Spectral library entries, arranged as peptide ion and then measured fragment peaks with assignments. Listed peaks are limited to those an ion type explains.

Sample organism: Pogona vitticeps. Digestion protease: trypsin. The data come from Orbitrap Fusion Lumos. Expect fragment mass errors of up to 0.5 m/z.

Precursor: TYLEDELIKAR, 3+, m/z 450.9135
175.16 | 319 [y1]; 237.23 | 987 [a2]; 246.17 | 296 [y2]; 265.16 | 295 [b2]; 356.37 | 256 [y6-H2O++ or y3-H2O]; 365.36 | 201 [y6++]; 374.30 | 409 [y3]; 378.32 | 201 [b3]
423.17 | 565 [y7++]; 487.39 | 850 [y4]; 544.06 | 999 [y9++]; 600.49 | 456 [y5]; 729.48 | 244 [y6]; 844.52 | 760 [y7]; 973.54 | 455 [y8]
Estimated probability: 0.99

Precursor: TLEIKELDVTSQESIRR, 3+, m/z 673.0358
538.62 | 231 [y9++]; 585.27 | 303 [b5]; 595.89 | 395 [y10++]; 601.81 | 156 [y15+++]; 652.38 | 215 [y11++]; 716.98 | 533 [y12++]; 780.96 | 413 [y13++]; 837.47 | 280 [y14++]
902.26 | 999 [y15++]; 958.54 | 117 [y16++]
Estimated probability: 0.99

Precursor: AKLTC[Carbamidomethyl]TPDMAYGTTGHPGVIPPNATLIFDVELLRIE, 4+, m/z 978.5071
261.17 | 31 [y2]; 417.31 | 81 [y3]; 530.43 | 56 [y4]; 643.47 | 53 [y5]; 818.13 | 99 [b24+++]; 871.58 | 76 [y7]; 887.57 | 32 [b8]; 986.60 | 186 [y8]
1036.77 | 999 [b20++]; 1085.28 | 80 [b21++]; 1089.56 | 44 [b10]; 1133.69 | 284 [y9]; 1217.89 | 152 [b34+++ or b24-NH3++]; 1226.32 | 85 [b24++]; 1246.73 | 188 [y10]; 1267.84 | 231 [b25-H2O++]
1276.84 | 112 [b25++]; 1333.39 | 105 [b26++]; 1359.82 | 74 [y11]; 1705.77 | 44 [b16]
Estimated probability: 0.99